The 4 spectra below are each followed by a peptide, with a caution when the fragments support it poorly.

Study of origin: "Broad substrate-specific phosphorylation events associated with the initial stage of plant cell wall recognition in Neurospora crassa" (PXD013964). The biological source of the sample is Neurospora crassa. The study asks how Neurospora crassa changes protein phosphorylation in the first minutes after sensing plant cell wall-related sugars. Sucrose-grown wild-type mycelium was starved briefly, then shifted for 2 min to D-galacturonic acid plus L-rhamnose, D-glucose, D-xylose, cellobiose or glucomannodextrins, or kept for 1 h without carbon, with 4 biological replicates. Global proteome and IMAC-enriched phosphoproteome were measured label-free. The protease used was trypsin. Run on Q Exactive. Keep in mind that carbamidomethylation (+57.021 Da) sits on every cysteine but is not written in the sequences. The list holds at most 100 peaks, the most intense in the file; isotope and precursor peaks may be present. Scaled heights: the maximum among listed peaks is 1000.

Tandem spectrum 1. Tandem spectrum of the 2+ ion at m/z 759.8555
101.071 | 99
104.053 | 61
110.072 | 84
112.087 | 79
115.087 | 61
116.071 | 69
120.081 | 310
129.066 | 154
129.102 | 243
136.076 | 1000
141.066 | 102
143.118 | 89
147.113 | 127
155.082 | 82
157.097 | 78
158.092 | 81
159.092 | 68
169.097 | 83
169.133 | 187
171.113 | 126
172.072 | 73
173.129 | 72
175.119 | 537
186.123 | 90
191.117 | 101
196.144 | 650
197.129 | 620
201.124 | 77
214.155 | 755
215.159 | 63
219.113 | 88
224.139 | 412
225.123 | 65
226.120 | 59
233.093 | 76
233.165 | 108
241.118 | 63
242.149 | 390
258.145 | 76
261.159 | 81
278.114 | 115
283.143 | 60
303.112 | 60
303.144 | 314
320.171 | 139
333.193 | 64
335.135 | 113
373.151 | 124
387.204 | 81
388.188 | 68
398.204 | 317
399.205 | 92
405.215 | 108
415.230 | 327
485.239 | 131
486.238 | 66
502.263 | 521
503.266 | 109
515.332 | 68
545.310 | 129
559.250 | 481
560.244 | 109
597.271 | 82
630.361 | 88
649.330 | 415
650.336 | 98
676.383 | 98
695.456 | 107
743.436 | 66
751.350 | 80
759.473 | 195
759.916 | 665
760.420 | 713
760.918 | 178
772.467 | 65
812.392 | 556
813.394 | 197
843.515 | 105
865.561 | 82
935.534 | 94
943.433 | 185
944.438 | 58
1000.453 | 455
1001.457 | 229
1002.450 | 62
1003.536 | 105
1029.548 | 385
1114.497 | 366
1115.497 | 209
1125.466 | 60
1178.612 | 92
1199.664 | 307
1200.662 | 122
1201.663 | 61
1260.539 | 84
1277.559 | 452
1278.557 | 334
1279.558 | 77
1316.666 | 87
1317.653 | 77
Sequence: QLYNGMYFSPE[+14.0157]R, 90%
Modifications: methylation on E11
Molecular formula: C69H99N17O20S
Precursor mass error: -0.6 ppm
Order taken from the database: Q1-L2, P10-E11
Fragment assignments: 101.071 is a1, 104.053 is imm. M, 112.087 is imm. R-NH3, 120.081 is imm. F, 136.076 is imm. Y, 158.092 is y1-NH3, 172.072 is NG internal, 175.119 is y1, 214.155 is a2, 215.159 is a2 isotope, 224.139 is b2-H2O, 225.123 is b2-NH3, 241.118 is PE[+14.0157] internal, 242.149 is b2, 278.114 is YN internal, 303.112 is NGM internal, 335.135 is YNG internal, 387.204 is b3-H2O, 388.188 is b3-NH3, 398.204 is y3-NH3, 399.205 is y3-NH3 isotope, 405.215 is b3, 415.230 is y3, 485.239 is y4-NH3, 486.238 is y4-NH3 isotope, 502.263 is y4, 503.266 is y4 isotope, 559.250 is b5-NH3, 649.330 is y5, 650.336 is y5 isotope, 812.392 is y6, 813.394 is y6 isotope, 943.433 is y7, 944.438 is y7 isotope, 1000.453 is y8, 1001.457 is y8 isotope, 1114.497 is y9, 1115.497 is y9 isotope, 1260.539 is y10-NH3, 1277.559 is y10, 1278.557 is y10 isotope, 1279.558 is y10 2nd isotope

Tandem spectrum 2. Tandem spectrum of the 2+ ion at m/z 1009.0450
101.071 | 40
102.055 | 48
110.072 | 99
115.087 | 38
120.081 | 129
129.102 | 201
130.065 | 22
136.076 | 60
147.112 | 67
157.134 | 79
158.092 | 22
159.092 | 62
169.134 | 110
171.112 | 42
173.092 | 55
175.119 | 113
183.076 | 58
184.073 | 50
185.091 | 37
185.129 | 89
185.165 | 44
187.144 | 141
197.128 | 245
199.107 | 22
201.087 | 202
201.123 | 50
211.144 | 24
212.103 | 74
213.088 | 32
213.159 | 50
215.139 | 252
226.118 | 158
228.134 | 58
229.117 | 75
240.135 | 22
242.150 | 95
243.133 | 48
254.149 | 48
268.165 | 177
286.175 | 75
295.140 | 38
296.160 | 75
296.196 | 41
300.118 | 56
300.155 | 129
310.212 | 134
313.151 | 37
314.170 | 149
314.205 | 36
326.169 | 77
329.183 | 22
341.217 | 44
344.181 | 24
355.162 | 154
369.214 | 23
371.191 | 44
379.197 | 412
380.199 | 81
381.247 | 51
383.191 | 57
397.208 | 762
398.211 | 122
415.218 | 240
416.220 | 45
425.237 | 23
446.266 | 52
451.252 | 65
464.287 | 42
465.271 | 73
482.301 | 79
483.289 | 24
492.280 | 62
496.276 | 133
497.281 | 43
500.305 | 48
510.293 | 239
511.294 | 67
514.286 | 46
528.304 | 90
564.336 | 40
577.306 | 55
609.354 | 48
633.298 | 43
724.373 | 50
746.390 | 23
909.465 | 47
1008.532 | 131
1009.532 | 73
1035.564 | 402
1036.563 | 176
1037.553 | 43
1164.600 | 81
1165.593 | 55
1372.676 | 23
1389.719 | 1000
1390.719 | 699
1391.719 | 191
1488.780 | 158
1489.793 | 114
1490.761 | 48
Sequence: EALTIVPQEPTLFMGTIR isolated at M+1, 99%
Modifications: none
Molecular formula: C91H150N22O27S
Order taken from the database: E1-A2, P7-Q8, P10-L12, G15-I17
Fragment assignments: 101.071 is imm. Q, 102.055 is a1, 120.081 is imm. F, 157.134 is AL-CO internal, 158.092 is y1-NH3, 169.134 is VP-CO internal, 171.112 is PT-CO internal, 173.092 is a2, 175.119 is y1, 183.076 is b2-H2O, 185.129 is AL internal, 185.165 is IV-CO internal, 187.144 is LT-CO internal, 197.128 is VP internal, 199.107 is PT internal, 201.087 is b2, 213.159 is IV internal, 215.139 is LT internal, 226.118 is PQ internal, 286.175 is a3, 296.160 is b3-H2O, 296.196 is TIV-H2O internal, 310.212 is IVP internal, 314.170 is b3, 314.205 is TIV internal, 355.162 is PQE internal, 397.208 is b4-H2O, 398.211 is b4-H2O isotope, 415.218 is b4, 416.220 is b4 isotope, 446.266 is y4, 500.305 is a5, 510.293 is b5-H2O, 511.294 is b5-H2O isotope, 528.304 is b5, 577.306 is y5, 609.354 is b6-H2O, 724.373 is y6, 1035.564 is y9, 1036.563 is y9 isotope, 1164.600 is y10, 1165.593 is y10 isotope, 1372.676 is y12-NH3, 1389.719 is y12, 1390.719 is y12 isotope, 1391.719 is y12 2nd isotope, 1488.780 is y13, 1489.793 is y13 isotope

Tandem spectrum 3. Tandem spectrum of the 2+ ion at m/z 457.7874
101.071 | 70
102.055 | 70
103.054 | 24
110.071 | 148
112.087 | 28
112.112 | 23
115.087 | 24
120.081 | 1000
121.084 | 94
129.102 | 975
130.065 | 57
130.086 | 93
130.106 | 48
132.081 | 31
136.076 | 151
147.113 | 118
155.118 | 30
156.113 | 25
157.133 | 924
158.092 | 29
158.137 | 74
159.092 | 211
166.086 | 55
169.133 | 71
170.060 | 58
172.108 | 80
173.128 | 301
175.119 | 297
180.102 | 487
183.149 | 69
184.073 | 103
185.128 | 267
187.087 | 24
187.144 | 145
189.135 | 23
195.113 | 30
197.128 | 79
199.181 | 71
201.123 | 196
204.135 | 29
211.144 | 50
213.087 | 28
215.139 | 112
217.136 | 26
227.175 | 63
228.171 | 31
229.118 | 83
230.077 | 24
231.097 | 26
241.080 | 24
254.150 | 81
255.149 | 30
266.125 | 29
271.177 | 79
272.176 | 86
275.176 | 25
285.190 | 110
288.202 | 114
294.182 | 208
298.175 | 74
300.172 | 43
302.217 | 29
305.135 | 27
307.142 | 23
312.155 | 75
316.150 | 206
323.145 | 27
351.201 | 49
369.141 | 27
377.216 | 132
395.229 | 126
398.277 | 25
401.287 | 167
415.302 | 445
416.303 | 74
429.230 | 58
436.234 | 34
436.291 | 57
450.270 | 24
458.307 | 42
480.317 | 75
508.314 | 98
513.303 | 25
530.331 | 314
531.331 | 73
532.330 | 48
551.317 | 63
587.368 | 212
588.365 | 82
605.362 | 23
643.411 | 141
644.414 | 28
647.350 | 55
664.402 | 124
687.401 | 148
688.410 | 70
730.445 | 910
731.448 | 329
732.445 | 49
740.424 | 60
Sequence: none found

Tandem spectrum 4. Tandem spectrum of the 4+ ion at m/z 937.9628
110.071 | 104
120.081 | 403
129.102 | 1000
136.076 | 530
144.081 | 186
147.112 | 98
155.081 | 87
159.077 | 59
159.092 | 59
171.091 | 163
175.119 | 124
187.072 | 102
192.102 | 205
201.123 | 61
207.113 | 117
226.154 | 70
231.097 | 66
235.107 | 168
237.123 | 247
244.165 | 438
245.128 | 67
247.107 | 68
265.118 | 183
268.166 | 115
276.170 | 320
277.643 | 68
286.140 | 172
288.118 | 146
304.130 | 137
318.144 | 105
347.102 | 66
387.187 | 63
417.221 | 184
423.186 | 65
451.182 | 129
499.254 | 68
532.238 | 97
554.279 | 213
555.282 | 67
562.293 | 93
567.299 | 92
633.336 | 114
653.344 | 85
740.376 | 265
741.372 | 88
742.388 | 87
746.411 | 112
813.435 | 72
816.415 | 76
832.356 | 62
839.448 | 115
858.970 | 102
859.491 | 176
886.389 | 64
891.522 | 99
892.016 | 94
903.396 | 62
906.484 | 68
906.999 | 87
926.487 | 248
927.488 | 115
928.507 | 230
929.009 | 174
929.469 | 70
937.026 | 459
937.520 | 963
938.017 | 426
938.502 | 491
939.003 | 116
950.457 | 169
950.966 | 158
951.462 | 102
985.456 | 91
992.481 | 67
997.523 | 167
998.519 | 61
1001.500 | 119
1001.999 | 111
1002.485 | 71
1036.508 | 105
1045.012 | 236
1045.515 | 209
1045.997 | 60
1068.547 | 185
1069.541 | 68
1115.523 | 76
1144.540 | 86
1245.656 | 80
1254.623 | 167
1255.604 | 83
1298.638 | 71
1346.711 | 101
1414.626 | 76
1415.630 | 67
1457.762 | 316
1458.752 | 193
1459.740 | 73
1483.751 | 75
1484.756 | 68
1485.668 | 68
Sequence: YTGEVLTVDEQGNDKVVPGLFACGEAASVSVHGANR isolated at M+2, 85%
Modifications: only the fixed ones
Molecular formula: C160H252N46O56S
Order taken from the database: Y1-T2, G3-E4, V5-V17, P18-G19, L20-F21, G24-E25, G33-N35
Fragment assignments: 110.071 is imm. H, 120.081 is imm. F, 136.076 is imm. Y, 175.119 is y1, 237.123 is a2, 247.107 is b2-H2O, 265.118 is b2, 268.166 is PGL internal, 277.643 is y5²⁺, 286.140 is GEV internal, 288.118 is TGE internal, 304.130 is b3-H2O, 347.102 is CGE internal, 387.187 is TGEV internal, 417.221 is y4, 423.186 is a4, 451.182 is b4, 499.254 is y10²⁺, 532.238 is b5-H2O, 554.279 is y5, 555.282 is y5 isotope, 653.344 is y6, 740.376 is y7, 839.448 is y8, 926.487 is y9, 927.488 is y9 isotope, 950.457 is y19²⁺, 950.966 is y19²⁺ isotope, 951.462 is y19²⁺ 2nd isotope, 992.481 is b19-H2O²⁺, 997.523 is y10, 998.519 is y10 isotope, 1001.500 is b19²⁺, 1001.999 is b19²⁺ isotope, 1068.547 is y11, 1069.541 is y11 isotope, 1254.623 is y13, 1414.626 is y14, 1415.630 is y14 isotope, 1485.668 is y15